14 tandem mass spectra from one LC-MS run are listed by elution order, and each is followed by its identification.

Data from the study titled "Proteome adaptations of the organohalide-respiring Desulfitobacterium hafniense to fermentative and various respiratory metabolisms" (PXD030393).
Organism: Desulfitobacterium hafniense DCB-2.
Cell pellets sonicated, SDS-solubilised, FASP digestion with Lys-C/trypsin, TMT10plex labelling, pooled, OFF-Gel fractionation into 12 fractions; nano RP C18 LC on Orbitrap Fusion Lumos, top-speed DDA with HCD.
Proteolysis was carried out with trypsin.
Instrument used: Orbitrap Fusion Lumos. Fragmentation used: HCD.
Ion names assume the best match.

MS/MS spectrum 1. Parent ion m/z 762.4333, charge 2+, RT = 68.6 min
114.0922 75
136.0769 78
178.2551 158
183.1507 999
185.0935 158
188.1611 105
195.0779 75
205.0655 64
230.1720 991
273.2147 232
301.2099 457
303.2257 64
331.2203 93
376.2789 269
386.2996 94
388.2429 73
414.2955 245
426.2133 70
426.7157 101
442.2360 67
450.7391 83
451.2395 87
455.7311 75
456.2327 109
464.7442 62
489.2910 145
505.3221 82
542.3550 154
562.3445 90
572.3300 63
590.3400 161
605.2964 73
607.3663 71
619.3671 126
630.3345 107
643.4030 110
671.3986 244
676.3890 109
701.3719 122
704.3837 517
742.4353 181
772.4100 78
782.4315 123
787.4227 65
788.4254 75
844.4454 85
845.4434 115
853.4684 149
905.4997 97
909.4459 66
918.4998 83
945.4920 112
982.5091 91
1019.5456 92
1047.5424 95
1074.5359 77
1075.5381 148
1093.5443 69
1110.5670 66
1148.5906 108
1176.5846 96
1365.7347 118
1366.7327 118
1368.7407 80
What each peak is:
* 376.2789 = y1 +K[+229.1629]
* 505.3221 = y2 +E
* 619.3671 = y3 +N
* 782.4315 = y4 +Y
* 853.4684 = y5 +A
* 982.5091 = y6 +E
* 1110.5670 = y7 +Q
* 301.2099 = b1 +[+229.1629]-A
* 414.2955 = b2 +I
* 542.3550 = b3 +Q
* 671.3986 = b4 +E
* 742.4353 = b5 +A
* 905.4997 = b6 +Y
* 1019.5456 = b7 +N
* 1148.5906 = b8 +E
* 1093.5443 = y7-NH3
* 273.2147 = a1
* 386.2996 = a2
* 643.4030 = a4
* 442.2360 = IQEA internal
* 136.0769 = imm. Y
* 230.1720 = tag ion
Best candidate: [+229.1629]-AIQEAYNEK[+229.1629], 0.99

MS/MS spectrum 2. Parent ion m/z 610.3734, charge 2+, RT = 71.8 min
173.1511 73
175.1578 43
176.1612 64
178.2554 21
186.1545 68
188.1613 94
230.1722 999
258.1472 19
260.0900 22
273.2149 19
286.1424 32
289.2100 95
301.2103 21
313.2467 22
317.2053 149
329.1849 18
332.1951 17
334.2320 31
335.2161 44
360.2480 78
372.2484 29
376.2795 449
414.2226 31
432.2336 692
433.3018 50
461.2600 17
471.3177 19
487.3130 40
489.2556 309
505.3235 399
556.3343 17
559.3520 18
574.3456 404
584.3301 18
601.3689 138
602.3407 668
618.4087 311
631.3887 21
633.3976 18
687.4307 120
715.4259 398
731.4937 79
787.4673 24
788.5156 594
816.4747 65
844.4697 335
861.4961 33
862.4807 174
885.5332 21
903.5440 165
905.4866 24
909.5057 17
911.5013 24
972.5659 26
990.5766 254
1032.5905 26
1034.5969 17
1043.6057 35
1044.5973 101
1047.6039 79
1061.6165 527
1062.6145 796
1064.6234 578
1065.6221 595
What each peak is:
* 376.2795 = y1 +K[+229.1629]
* 505.3235 = y2 +E
* 618.4087 = y3 +I
* 731.4937 = y4 +L
* 788.5156 = y5 +G
* 903.5440 = y6 +D
* 317.2053 = b1 +[+229.1629]-S
* 432.2336 = b2 +D
* 489.2556 = b3 +G
* 602.3407 = b4 +L
* 715.4259 = b5 +I
* 844.4697 = b6 +E
* 487.3130 = y2-H2O
* 885.5332 = y6-H2O
* 414.2226 = b2-H2O
* 584.3301 = b4-H2O
* 289.2100 = a1
* 461.2600 = a3
* 574.3456 = a4
* 687.4307 = a5
* 816.4747 = a6
* 601.3689 = prec-H2O++
* 286.1424 = DGL internal
* 230.1722 = tag ion
Best candidate: [+229.1629]-SDGLIEK[+229.1629], 0.99

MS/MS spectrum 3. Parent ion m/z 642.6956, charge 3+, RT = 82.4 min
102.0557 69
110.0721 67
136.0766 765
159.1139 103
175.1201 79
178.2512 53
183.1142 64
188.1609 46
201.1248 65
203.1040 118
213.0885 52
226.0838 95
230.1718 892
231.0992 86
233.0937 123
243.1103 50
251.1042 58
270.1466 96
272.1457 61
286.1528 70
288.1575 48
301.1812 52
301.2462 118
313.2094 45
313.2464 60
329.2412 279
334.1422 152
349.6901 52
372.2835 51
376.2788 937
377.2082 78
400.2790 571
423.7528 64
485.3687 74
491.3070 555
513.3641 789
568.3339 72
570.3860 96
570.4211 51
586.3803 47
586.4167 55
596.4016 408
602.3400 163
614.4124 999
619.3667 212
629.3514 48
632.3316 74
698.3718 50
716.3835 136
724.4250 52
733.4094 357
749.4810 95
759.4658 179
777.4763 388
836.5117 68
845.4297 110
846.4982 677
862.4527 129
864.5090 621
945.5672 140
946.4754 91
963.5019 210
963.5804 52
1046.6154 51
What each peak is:
* 376.2788 = y1 +K[+229.1629]
* 491.3070 = y2 +D
* 619.3667 = y3 +Q
* 733.4094 = y4 +N
* 862.4527 = y5 +E
* 963.5019 = y6 +T
* 329.2412 = b1 +[+229.1629]-V
* 400.2790 = b2 +A
* 513.3641 = b3 +I
* 614.4124 = b4 +T
* 777.4763 = b5 +Y
* 864.5090 = b6 +S
* 963.5804 = b7 +V
* 602.3400 = y3-NH3
* 301.1812 = y3-H2O++
* 716.3835 = y4-NH3
* 845.4297 = y5-NH3
* 946.4754 = y6-NH3
* 596.4016 = b4-H2O
* 759.4658 = b5-H2O
* 846.4982 = b6-H2O
* 945.5672 = b7-H2O
* 1046.6154 = b8-H2O
* 301.2462 = a1
* 372.2835 = a2
* 485.3687 = a3
* 586.4167 = a4
* 749.4810 = a5
* 836.5117 = a6
* 183.1142 = VT-H2O internal
* 201.1248 = VT internal
* 203.1040 = TE-CO internal
* 213.0885 = TE-H2O internal
* 231.0992 = TE internal
* 233.0937 = YS-H2O internal
* 243.1103 = NQ internal
* 251.1042 = YS internal
* 270.1466 = SVT-H2O internal
* 288.1575 = SVT internal
* 102.0557 = imm. E
* 136.0766 = imm. Y
* 230.1718 = tag ion
Best candidate: [+229.1629]-VAITYSVTENQDK[+229.1629], 0.99

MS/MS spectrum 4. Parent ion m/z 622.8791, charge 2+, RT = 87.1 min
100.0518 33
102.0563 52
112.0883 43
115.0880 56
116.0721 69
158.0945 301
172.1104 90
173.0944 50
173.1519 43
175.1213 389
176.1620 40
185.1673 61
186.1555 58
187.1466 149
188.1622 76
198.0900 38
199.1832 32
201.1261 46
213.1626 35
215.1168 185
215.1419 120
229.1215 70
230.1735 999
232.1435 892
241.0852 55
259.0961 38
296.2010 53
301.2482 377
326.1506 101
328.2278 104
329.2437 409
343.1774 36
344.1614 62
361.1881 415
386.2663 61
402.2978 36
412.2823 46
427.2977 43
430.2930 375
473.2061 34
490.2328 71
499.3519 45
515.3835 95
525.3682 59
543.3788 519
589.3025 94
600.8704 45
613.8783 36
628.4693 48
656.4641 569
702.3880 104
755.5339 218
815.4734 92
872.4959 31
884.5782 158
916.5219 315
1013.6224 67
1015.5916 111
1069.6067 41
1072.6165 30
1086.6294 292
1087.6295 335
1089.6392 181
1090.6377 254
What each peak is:
* 175.1213 = y1 +R
* 232.1435 = y2 +G
* 361.1881 = y3 +E
* 490.2328 = y4 +E
* 589.3025 = y5 +V
* 702.3880 = y6 +L
* 815.4734 = y7 +L
* 916.5219 = y8 +T
* 329.2437 = b1 +[+229.1629]-V
* 430.2930 = b2 +T
* 543.3788 = b3 +L
* 656.4641 = b4 +L
* 755.5339 = b5 +V
* 884.5782 = b6 +E
* 1013.6224 = b7 +E
* 158.0945 = y1-NH3
* 215.1168 = y2-NH3
* 343.1774 = y3-H2O
* 344.1614 = y3-NH3
* 473.2061 = y4-NH3
* 412.2823 = b2-H2O
* 525.3682 = b3-H2O
* 301.2482 = a1
* 402.2978 = a2
* 515.3835 = a3
* 628.4693 = a4
* 613.8783 = prec-H2O++
* 185.1673 = LV-CO internal
* 187.1466 = TL-CO internal
* 201.1261 = VE-CO internal
* 213.1626 = LV internal
* 215.1419 = TL internal
* 229.1215 = VE internal
* 241.0852 = EE-H2O internal
* 259.0961 = EE internal
* 328.2278 = TLL internal
* 427.2977 = TLLV internal
* 102.0563 = imm. E
* 112.0883 = imm. R-NH3
* 230.1735 = tag ion
Best candidate: [+229.1629]-VTLLVEEGR, 0.99

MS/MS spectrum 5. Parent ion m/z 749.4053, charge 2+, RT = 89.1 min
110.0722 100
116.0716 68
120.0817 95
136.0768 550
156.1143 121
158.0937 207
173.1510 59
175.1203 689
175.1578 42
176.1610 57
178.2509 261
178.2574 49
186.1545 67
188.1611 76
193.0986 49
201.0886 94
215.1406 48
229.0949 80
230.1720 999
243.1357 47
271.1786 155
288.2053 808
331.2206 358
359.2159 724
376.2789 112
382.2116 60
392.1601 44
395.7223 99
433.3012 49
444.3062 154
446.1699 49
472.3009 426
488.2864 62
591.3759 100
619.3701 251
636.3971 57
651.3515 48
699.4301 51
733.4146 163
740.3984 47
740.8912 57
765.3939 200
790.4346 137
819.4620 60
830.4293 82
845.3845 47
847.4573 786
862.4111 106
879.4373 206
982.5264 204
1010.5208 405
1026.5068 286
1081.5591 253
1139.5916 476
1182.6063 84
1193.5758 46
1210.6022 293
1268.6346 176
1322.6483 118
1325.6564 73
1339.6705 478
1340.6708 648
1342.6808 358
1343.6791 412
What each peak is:
* 175.1203 = y1 +R
* 288.2053 = y2 +L
* 488.2864 = y4 +AE
* 651.3515 = y5 +Y
* 765.3939 = y7 +GG
* 879.4373 = y8 +N
* 1026.5068 = y9 +F
* 1139.5916 = y10 +L
* 359.2159 = b1 +[+229.1629]-E
* 472.3009 = b2 +L
* 619.3701 = b3 +F
* 733.4146 = b4 +N
* 790.4346 = b5 +G
* 847.4573 = b6 +G
* 1010.5208 = b7 +Y
* 1081.5591 = b8 +A
* 1210.6022 = b9 +E
* 158.0937 = y1-NH3
* 271.1786 = y2-NH3
* 862.4111 = y8-NH3
* 830.4293 = b6-NH3
* 1193.5758 = b9-NH3
* 331.2206 = a1
* 444.3062 = a2
* 591.3759 = a3
* 819.4620 = a6
* 982.5264 = a7
* 1182.6063 = a9
* 740.3984 = prec-H2O++
* 740.8912 = prec-NH3++
* 201.0886 = AE internal
* 215.1406 = EL-CO internal
* 229.0949 = NGG internal
* 243.1357 = EL internal
* 392.1601 = NGGY internal
* 120.0817 = imm. F
* 136.0768 = imm. Y
* 230.1720 = tag ion
Best candidate: [+229.1629]-ELFNGGYAELR, 0.99

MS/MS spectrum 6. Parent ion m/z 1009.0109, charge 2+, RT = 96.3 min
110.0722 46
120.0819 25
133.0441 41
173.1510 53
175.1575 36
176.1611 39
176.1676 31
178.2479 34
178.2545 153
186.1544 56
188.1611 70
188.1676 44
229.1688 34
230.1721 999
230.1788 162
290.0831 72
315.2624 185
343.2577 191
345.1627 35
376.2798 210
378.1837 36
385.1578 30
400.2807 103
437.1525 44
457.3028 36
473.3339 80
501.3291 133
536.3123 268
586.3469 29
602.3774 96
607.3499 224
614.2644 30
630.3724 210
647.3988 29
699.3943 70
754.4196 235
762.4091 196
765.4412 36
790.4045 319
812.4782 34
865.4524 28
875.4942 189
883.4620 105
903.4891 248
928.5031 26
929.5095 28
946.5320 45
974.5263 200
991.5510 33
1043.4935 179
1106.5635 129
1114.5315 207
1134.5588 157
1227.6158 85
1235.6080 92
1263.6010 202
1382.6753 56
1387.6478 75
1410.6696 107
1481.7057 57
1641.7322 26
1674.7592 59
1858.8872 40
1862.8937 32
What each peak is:
* 376.2798 = y1 +K[+229.1629]
* 536.3123 = y2 +C[+57.0215]
* 607.3499 = y3 +A
* 754.4196 = y4 +F
* 883.4620 = y5 +E
* 1043.4935 = y6 +C[+57.0215]
* 1114.5315 = y7 +A
* 1227.6158 = y8 +L
* 1387.6478 = y9 +C[+57.0215]
* 1674.7592 = y12 +GTE
* 343.2577 = b1 +[+229.1629]-L
* 400.2807 = b2 +G
* 501.3291 = b3 +T
* 630.3724 = b4 +E
* 790.4045 = b5 +C[+57.0215]
* 903.4891 = b6 +L
* 974.5263 = b7 +A
* 1134.5588 = b8 +C[+57.0215]
* 1263.6010 = b9 +E
* 1410.6696 = b10 +F
* 1481.7057 = b11 +A
* 1641.7322 = b12 +C[+57.0215]
* 865.4524 = y5-H2O
* 315.2624 = a1
* 473.3339 = a3
* 602.3774 = a4
* 762.4091 = a5
* 875.4942 = a6
* 946.5320 = a7
* 1106.5635 = a8
* 1235.6080 = a9
* 1382.6753 = a10
* 290.0831 = EC[+57.0215] internal
* 345.1627 = C[+57.0215]LA internal
* 437.1525 = C[+57.0215]EF internal
* 120.0819 = imm. F
* 133.0441 = imm. C(cam)
* 230.1721 = tag ion
Best candidate: [+229.1629]-LGTEC[+57.0215]LAC[+57.0215]EFAC[+57.0215]K[+229.1629], 0.99

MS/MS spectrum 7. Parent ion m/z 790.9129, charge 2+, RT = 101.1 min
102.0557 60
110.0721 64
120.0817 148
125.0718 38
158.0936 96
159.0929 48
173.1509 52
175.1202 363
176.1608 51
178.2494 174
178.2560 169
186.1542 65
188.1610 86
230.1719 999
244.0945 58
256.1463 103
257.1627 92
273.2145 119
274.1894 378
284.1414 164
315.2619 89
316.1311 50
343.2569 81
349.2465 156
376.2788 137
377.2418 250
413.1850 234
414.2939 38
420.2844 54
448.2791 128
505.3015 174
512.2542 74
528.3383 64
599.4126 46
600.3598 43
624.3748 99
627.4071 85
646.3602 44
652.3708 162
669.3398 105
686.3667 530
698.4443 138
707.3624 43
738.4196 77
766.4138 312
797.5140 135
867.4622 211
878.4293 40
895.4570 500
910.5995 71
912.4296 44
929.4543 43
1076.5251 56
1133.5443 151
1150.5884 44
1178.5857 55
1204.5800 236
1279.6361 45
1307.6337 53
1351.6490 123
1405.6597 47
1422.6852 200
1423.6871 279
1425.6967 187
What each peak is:
* 175.1202 = y1 +R
* 274.1894 = y2 +V
* 686.3667 = y5 +PWE
* 929.4543 = y7 +NE
* 1076.5251 = y8 +F
* 1133.5443 = y9 +G
* 1204.5800 = y10 +A
* 377.2418 = b1 +[+229.1629]-F
* 448.2791 = b2 +A
* 505.3015 = b3 +G
* 652.3708 = b4 +F
* 766.4138 = b5 +N
* 895.4570 = b6 +E
* 1178.5857 = b8 +PW
* 1307.6337 = b9 +E
* 158.0936 = y1-NH3
* 257.1627 = y2-NH3
* 669.3398 = y5-NH3
* 912.4296 = y7-NH3
* 878.4293 = b6-NH3
* 349.2465 = a1
* 420.2844 = a2
* 624.3748 = a4
* 738.4196 = a5
* 867.4622 = a6
* 1279.6361 = a9
* 244.0945 = NE internal
* 256.1463 = PW-CO internal
* 284.1414 = PW internal
* 316.1311 = WE internal
* 413.1850 = EPW internal
* 512.2542 = PWEV internal
* 102.0557 = imm. E
* 120.0817 = imm. F
* 159.0929 = imm. W
* 230.1719 = tag ion
Best candidate: [+229.1629]-FAGFNEPWEVR, 0.99

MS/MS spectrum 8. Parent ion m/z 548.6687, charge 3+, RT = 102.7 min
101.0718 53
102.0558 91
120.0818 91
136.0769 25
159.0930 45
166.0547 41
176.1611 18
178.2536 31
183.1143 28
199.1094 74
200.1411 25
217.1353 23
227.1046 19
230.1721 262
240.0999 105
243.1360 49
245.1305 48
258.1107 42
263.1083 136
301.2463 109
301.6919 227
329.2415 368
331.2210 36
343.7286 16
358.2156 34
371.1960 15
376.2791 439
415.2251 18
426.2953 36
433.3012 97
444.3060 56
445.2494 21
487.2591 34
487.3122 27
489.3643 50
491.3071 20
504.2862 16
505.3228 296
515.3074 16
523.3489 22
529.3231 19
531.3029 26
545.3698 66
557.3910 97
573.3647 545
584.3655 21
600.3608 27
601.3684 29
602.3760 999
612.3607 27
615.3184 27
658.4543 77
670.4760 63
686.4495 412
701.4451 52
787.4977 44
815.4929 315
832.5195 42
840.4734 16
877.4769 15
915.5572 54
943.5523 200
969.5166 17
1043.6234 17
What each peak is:
* 376.2791 = y1 +K[+229.1629]
* 505.3228 = y2 +E
* 602.3760 = y3 +P
* 301.6919 = y3++
* 701.4451 = y4 +V
* 329.2415 = b1 +[+229.1629]-V
* 426.2953 = b2 +P
* 573.3647 = b3 +F
* 686.4495 = b4 +L
* 815.4929 = b5 +E
* 943.5523 = b6 +Q
* 487.3122 = y2-H2O
* 584.3655 = y3-H2O
* 301.2463 = a1
* 545.3698 = a3
* 658.4543 = a4
* 787.4977 = a5
* 915.5572 = a6
* 199.1094 = PE-CO internal
* 217.1353 = PF-CO internal
* 227.1046 = PE internal
* 240.0999 = EQ-H2O internal
* 243.1360 = LE internal
* 245.1305 = PF internal
* 258.1107 = EQ internal
* 358.2156 = PFL internal
* 371.1960 = LEQ internal
* 487.2591 = PFLE internal
* 615.3184 = PFLEQ internal
* 101.0718 = imm. Q
* 102.0558 = imm. E
* 120.0818 = imm. F
* 230.1721 = tag ion
Best candidate: [+229.1629]-VPFLEQVPEK[+229.1629], 0.99

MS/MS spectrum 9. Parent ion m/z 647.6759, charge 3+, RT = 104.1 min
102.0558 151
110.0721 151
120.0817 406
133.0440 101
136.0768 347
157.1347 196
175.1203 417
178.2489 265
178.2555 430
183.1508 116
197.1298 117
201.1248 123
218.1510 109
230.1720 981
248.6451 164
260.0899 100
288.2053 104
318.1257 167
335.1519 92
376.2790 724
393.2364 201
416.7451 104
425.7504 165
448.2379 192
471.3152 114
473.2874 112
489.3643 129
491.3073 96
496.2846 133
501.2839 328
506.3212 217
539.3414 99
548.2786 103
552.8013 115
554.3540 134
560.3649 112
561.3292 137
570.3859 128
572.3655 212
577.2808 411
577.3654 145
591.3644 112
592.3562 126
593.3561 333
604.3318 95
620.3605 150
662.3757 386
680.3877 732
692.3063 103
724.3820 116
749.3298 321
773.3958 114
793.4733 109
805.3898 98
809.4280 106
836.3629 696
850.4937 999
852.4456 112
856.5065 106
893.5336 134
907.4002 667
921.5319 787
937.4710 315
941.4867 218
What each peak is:
* 175.1203 = y1 +R
* 335.1519 = y2 +C[+57.0215]
* 448.2379 = y3 +L
* 577.2808 = y4 +E
* 692.3063 = y5 +D
* 749.3298 = y6 +G
* 836.3629 = y7 +S
* 907.4002 = y8 +A
* 393.2364 = b1 +[+229.1629]-Y
* 506.3212 = b2 +L
* 593.3561 = b3 +S
* 680.3877 = b4 +S
* 793.4733 = b5 +L
* 850.4937 = b6 +G
* 921.5319 = b7 +A
* 318.1257 = y2-NH3
* 662.3757 = b4-H2O
* 893.5336 = a7
* 201.1248 = LS internal
* 260.0899 = SGD internal
* 102.0558 = imm. E
* 133.0440 = imm. C(cam)
* 136.0768 = imm. Y
* 230.1720 = tag ion
Best candidate: [+229.1629]-YLSSLGALASGDELC[+57.0215]R, 0.99

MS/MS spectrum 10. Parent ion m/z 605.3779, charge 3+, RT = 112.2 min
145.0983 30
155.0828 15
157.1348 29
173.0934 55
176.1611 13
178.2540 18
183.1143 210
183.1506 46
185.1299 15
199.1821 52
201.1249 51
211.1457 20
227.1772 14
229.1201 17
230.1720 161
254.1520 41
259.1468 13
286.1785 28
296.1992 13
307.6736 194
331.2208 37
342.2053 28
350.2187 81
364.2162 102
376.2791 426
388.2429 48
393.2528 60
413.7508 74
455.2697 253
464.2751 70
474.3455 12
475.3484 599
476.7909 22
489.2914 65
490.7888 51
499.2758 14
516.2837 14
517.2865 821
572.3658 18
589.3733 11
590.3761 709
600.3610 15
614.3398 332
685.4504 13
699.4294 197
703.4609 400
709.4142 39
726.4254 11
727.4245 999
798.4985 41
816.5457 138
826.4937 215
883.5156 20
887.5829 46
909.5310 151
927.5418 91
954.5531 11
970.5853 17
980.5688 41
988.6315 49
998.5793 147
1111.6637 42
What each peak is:
* 376.2791 = y1 +K[+229.1629]
* 475.3484 = y2 +V
* 590.3761 = y3 +D
* 703.4609 = y4 +I
* 816.5457 = y5 +L
* 887.5829 = y6 +A
* 988.6315 = y7 +T
* 331.2208 = b1 +[+229.1629]-T
* 388.2429 = b2 +G
* 517.2865 = b3 +E
* 614.3398 = b4 +P
* 727.4245 = b5 +I
* 826.4937 = b6 +V
* 927.5418 = b7 +T
* 998.5793 = b8 +A
* 1111.6637 = b9 +L
* 572.3658 = y3-H2O
* 685.4504 = y4-H2O
* 499.2758 = b3-H2O
* 709.4142 = b5-H2O
* 909.5310 = b7-H2O
* 980.5688 = b8-H2O
* 489.2914 = a3
* 699.4294 = a5
* 798.4985 = a6
* 970.5853 = a8
* 145.0983 = TA-CO internal
* 155.0828 = TA-H2O internal
* 157.1348 = AL-CO internal
* 173.0934 = TA internal
* 183.1143 = VT-H2O internal
* 183.1506 = PI-CO internal
* 185.1299 = AL internal
* 199.1821 = LI-CO internal
* 201.1249 = VT internal
* 211.1457 = PI internal
* 227.1772 = LI internal
* 229.1201 = ID internal
* 286.1785 = TAL internal
* 342.2053 = LID internal
* 230.1720 = tag ion
Best candidate: [+229.1629]-TGEPIVTALIDVK[+229.1629], 0.99

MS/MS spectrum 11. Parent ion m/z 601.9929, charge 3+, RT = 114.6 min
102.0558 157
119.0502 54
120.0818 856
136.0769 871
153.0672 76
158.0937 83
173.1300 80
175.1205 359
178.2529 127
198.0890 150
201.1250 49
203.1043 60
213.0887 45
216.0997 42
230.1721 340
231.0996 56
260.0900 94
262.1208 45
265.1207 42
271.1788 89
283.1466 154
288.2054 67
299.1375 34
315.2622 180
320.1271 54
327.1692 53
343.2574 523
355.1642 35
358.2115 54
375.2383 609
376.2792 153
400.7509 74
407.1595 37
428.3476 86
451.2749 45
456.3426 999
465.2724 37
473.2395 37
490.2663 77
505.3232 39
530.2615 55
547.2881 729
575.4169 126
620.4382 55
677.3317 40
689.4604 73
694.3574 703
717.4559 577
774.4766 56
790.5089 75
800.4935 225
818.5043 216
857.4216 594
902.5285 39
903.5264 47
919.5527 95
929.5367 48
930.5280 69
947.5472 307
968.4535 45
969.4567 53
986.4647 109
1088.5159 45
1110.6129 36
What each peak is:
* 175.1205 = y1 +R
* 288.2054 = y2 +L
* 375.2383 = y3 +S
* 490.2663 = y4 +D
* 547.2881 = y5 +G
* 694.3574 = y6 +F
* 857.4216 = y7 +Y
* 986.4647 = y8 +E
* 343.2574 = b1 +[+229.1629]-L
* 456.3426 = b2 +L
* 717.4559 = b4 +FN
* 818.5043 = b5 +T
* 947.5472 = b6 +E
* 1110.6129 = b7 +Y
* 158.0937 = y1-NH3
* 271.1788 = y2-NH3
* 358.2115 = y3-NH3
* 473.2395 = y4-NH3
* 530.2615 = y5-NH3
* 677.3317 = y6-NH3
* 968.4535 = y8-H2O
* 800.4935 = b5-H2O
* 929.5367 = b6-H2O
* 930.5280 = b6-NH3
* 315.2622 = a1
* 428.3476 = a2
* 575.4169 = a3
* 689.4604 = a4
* 790.5089 = a5
* 919.5527 = a6
* 173.1300 = SL-CO internal
* 198.0890 = NT-H2O internal
* 201.1250 = SL internal
* 203.1043 = TE-CO internal
* 213.0887 = TE-H2O internal
* 216.0997 = NT internal
* 231.0996 = TE internal
* 260.0900 = GDS internal
* 262.1208 = FN internal
* 320.1271 = FGD internal
* 407.1595 = FGDS internal
* 102.0558 = imm. E
* 120.0818 = imm. F
* 136.0769 = imm. Y
* 230.1721 = tag ion
* 969.4567 = y8-H2O isotope
Best candidate: [+229.1629]-LLFNTEYFGDSLR, 0.99

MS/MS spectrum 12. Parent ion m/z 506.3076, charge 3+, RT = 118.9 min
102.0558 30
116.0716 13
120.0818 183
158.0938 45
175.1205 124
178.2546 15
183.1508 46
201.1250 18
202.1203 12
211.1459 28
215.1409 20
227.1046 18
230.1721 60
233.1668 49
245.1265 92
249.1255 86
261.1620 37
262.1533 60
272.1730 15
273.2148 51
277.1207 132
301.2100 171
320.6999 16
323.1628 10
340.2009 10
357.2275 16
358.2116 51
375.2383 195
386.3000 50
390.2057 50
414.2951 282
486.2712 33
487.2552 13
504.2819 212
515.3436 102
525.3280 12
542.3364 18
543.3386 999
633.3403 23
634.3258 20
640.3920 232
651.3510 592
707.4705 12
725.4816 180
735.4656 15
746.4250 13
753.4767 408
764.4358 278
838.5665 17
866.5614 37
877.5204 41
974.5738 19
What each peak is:
* 175.1205 = y1 +R
* 262.1533 = y2 +S
* 375.2383 = y3 +L
* 504.2819 = y4 +E
* 651.3510 = y5 +F
* 764.4358 = y6 +I
* 877.5204 = y7 +L
* 974.5738 = y8 +P
* 301.2100 = b1 +[+229.1629]-A
* 414.2951 = b2 +L
* 543.3386 = b3 +E
* 640.3920 = b4 +P
* 753.4767 = b5 +L
* 866.5614 = b6 +I
* 158.0938 = y1-NH3
* 245.1265 = y2-NH3
* 357.2275 = y3-H2O
* 358.2116 = y3-NH3
* 486.2712 = y4-H2O
* 487.2552 = y4-NH3
* 633.3403 = y5-H2O
* 634.3258 = y5-NH3
* 746.4250 = y6-H2O
* 525.3280 = b3-H2O
* 735.4656 = b5-H2O
* 273.2148 = a1
* 386.3000 = a2
* 515.3436 = a3
* 725.4816 = a5
* 838.5665 = a6
* 183.1508 = PL-CO internal
* 201.1250 = LS internal
* 211.1459 = PL internal
* 227.1046 = EP internal
* 233.1668 = IF-CO internal
* 249.1255 = FE-CO internal
* 261.1620 = IF internal
* 277.1207 = FE internal
* 390.2057 = IFE internal
* 102.0558 = imm. E
* 120.0818 = imm. F
* 230.1721 = tag ion
Best candidate: [+229.1629]-ALEPLIFELSR, 0.99

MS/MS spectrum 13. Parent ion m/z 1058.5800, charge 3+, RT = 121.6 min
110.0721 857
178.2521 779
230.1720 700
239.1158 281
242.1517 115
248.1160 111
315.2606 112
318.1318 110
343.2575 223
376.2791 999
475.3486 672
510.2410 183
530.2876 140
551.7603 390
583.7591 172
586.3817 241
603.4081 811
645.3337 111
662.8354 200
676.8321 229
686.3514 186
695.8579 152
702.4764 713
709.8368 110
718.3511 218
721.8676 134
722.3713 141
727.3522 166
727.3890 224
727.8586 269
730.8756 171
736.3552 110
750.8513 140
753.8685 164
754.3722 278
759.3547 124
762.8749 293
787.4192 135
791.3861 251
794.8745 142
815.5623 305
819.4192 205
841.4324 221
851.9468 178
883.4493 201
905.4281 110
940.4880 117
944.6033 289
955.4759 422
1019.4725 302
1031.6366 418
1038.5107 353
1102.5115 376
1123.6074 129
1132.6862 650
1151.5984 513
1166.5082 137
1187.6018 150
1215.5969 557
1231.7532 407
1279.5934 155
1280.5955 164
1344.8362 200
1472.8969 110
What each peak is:
* 376.2791 = y1 +K[+229.1629]
* 475.3486 = y2 +V
* 603.4081 = y3 +Q
* 702.4764 = y4 +V
* 815.5623 = y5 +I
* 944.6033 = y6 +E
* 1031.6366 = y7 +S
* 1132.6862 = y8 +T
* 1231.7532 = y9 +V
* 1344.8362 = y10 +L
* 1472.8969 = y11 +Q
* 343.2575 = b1 +[+229.1629]-L
* 791.3861 = b5
* 905.4281 = b6 +N
* 1019.4725 = b7 +N
* 1166.5082 = b8 +M[+15.9949]
* 1279.5934 = b9 +L
* 759.3547 = b11++ +HT
* 794.8745 = b12++ +A
* 586.3817 = y3-NH3
* 727.3890 = b5-CH4SO
* 841.4324 = b6-CH4SO
* 955.4759 = b7-CH4SO
* 1102.5115 = b8-CH4SO
* 1215.5969 = b9-CH4SO
* 315.2606 = a1
* 239.1158 = HT internal
* 242.1517 = LQ internal
* 318.1318 = TSE internal
* 110.0721 = imm. H
* 230.1720 = tag ion
* 1280.5955 = b9 isotope
Best candidate: [+229.1629]-LGM[+15.9949]EDNNM[+15.9949]LHTALQLVTSEIVQVK[+229.1629], 0.99

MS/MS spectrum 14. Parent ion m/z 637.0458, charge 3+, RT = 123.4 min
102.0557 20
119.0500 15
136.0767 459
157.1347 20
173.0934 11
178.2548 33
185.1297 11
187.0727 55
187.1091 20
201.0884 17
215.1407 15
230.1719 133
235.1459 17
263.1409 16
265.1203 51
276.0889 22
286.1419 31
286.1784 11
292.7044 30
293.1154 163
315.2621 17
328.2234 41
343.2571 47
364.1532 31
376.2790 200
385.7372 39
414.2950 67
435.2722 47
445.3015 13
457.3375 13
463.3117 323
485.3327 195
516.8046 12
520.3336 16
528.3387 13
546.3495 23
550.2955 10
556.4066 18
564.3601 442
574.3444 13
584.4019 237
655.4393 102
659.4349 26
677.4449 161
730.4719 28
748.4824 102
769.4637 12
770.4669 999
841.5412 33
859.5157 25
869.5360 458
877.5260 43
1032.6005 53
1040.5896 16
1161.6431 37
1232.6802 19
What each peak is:
* 376.2790 = y1 +K[+229.1629]
* 463.3117 = y2 +S
* 564.3601 = y3 +T
* 677.4449 = y4 +L
* 748.4824 = y5 +A
* 877.5260 = y6 +E
* 1040.5896 = y7 +Y
* 343.2571 = b1 +[+229.1629]-L
* 414.2950 = b2 +A
* 485.3327 = b3 +A
* 584.4019 = b4 +V
* 655.4393 = b5 +A
* 770.4669 = b6 +D
* 869.5360 = b7 +V
* 1032.6005 = b8 +Y
* 1161.6431 = b9 +E
* 1232.6802 = b10 +A
* 445.3015 = y2-H2O
* 546.3495 = y3-H2O
* 659.4349 = y4-H2O
* 730.4719 = y5-H2O
* 859.5157 = y6-H2O
* 315.2621 = a1
* 457.3375 = a3
* 556.4066 = a4
* 841.5412 = a7
* 157.1347 = AL-CO internal
* 173.0934 = EA-CO internal
* 185.1297 = AL internal
* 187.0727 = AD internal
* 201.0884 = EA internal
* 215.1407 = LT internal
* 235.1459 = VY-CO internal
* 263.1409 = VY internal
* 265.1203 = YE-CO internal
* 286.1419 = VAD internal
* 286.1784 = ALT internal
* 293.1154 = YE internal
* 364.1532 = YEA internal
* 102.0557 = imm. E
* 136.0767 = imm. Y
* 230.1719 = tag ion
Best candidate: [+229.1629]-LAAVADVYEALTSK[+229.1629], 0.99